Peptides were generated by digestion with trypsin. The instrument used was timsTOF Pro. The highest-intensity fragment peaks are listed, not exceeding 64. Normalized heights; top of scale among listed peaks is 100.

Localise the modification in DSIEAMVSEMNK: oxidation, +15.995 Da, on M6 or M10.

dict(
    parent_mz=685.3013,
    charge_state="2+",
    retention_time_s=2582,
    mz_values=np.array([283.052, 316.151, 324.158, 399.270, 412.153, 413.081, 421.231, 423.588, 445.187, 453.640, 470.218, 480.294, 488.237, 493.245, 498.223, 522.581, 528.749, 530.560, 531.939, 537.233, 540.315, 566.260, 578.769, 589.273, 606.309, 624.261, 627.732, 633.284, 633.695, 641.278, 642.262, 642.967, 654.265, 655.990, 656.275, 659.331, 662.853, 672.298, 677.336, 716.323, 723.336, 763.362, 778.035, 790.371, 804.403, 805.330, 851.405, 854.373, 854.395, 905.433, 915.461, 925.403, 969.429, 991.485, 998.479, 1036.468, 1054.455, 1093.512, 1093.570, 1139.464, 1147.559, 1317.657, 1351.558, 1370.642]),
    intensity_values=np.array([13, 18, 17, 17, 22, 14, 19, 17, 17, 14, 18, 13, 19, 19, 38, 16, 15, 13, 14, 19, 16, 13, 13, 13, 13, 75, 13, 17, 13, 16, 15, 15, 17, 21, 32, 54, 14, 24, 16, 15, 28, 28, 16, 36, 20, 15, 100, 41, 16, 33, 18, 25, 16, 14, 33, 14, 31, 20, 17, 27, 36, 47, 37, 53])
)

What is seen for y4 at 537.233, y5 at 624.261 and y6 at 723.336 fits M10 and does not fit M6. Site = M10; peptide = DSIEAMVSEM[+15.9949]NK.

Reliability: 0.99
Marked peaks: 316.151 = b3, 445.187 = b4, 498.223 = b5-18, 537.233 = y4, 624.261 = y5, 659.331 = y6-64, 723.336 = y6, 790.371 = y7-64, 854.373 = y7, 925.403 = y8, 1054.455 = y9